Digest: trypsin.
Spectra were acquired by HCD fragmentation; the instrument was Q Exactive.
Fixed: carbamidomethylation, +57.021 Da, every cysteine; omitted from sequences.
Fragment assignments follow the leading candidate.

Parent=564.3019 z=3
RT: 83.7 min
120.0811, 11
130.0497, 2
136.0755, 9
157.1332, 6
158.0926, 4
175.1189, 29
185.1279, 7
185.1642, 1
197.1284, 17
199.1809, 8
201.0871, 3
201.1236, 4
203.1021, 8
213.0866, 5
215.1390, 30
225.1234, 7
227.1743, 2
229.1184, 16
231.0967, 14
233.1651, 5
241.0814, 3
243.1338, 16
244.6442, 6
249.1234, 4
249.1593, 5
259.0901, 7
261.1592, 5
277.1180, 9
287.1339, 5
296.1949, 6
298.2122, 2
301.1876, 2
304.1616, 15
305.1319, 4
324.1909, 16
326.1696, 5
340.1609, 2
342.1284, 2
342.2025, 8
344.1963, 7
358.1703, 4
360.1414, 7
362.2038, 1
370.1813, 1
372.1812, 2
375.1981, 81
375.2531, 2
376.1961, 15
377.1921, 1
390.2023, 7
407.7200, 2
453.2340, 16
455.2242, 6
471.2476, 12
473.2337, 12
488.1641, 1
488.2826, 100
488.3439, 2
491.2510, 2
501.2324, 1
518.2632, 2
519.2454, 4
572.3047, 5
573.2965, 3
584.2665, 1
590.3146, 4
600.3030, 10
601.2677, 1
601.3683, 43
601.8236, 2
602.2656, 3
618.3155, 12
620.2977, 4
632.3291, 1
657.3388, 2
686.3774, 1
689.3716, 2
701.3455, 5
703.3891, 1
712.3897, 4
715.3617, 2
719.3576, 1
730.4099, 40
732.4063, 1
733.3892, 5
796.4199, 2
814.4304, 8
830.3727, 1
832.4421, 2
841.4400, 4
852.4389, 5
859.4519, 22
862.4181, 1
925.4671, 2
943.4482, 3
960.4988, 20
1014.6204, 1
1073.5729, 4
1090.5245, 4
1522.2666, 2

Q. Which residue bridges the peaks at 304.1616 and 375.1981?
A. The peaks are 71.0365 apart, matching alanine (A) with residue mass 71.0371.

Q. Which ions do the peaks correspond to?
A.
* 488.2826 = y4
* 375.1981 = y3
* 601.3683 = y5
* 730.4099 = y6
* 215.1390 = a2
* 175.1189 = y1
* 859.4519 = y7
* 960.4988 = y8
* 453.2340 = b4-H2O
* 243.1338 = b2
* 229.1184 = internal VE
* 324.1909 = b3-H2O
* 304.1616 = y2
* 231.0967 = internal TE
* 618.3155 = b5
* 471.2476 = b4
* 120.0811 = Imm-F
* 600.3030 = b5-H2O
* 277.1180 = internal EF
* 203.1021 = internal TE-CO
* 814.4304 = b7-H2O
* 199.1809 = internal IL-CO
* 342.2025 = b3
* 360.1414 = internal TEE
* 259.0901 = internal EE
* 225.1234 = b2-H2O
* 185.1279 = internal LA
* 390.2023 = internal EFL
* 244.6442 = y4^2+
* 157.1332 = internal LA-CO
* 261.1592 = internal FL
* 233.1651 = internal FL-CO
* 287.1339 = y2-NH3
* 213.0866 = internal TE-H2O
* 841.4400 = y7-H2O
* 358.1703 = y3-NH3
* 201.1236 = internal VE-CO
* 590.3146 = a5
* 249.1234 = internal EF-CO
* 1090.5245 = b9
* 158.0926 = y1-NH3
* 241.0814 = internal EE-H2O
* 201.0871 = internal AE
* 301.1876 = y5^2+
* 491.2510 = internal EFLT
* 832.4421 = b7
* 601.8236 = y10-H2O^2+
* 227.1743 = internal IL
* 342.1284 = internal TEE-H2O
* 298.2122 = internal ILA

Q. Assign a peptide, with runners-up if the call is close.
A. ELVEFLTEEILAER [near certain]

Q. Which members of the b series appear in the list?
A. b2, b3, b4, b5, b7 and b9.

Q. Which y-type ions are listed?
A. y1, y2, y3, y4, y5, y6, y7 and y8.